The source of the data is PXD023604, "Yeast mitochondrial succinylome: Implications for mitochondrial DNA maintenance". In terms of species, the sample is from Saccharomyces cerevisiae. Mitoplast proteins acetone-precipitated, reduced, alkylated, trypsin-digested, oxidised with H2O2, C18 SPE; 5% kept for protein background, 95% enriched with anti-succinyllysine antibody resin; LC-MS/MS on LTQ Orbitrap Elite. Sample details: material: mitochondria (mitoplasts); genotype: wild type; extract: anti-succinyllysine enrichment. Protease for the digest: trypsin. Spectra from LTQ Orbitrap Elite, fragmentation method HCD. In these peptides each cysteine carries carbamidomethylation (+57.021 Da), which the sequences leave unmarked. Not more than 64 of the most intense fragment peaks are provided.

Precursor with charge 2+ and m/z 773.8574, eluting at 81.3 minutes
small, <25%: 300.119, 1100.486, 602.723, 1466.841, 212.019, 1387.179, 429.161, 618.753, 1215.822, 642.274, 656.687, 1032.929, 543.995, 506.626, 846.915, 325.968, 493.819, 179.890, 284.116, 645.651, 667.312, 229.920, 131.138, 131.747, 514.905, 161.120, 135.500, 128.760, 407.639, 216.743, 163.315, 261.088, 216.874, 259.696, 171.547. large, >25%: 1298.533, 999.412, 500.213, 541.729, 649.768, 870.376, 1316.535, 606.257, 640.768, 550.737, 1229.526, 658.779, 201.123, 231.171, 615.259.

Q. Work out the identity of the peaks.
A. 231.171: y_2, 642.274: b_6, 870.376: b_7, 999.412: b_8, 500.213: b_8++, 1100.486: b_9, 550.737: b_9++, 1229.526: b_10, 615.259: b_10++, 1316.535: b_11, 658.779: b_11++, 541.729: b_9-H2O++, 606.257: b_10-H2O++, 1298.533: b_11-H2O, 649.768: b_11-H2O++, 201.123: internal SL

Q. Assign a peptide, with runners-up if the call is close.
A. HAM(ox)TNAK(succ)ETESLV
Match confidence: 90%

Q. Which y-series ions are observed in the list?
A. y2.

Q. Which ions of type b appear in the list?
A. b6, b7, b8, b9, b10 and b11.

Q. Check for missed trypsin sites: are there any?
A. It has none.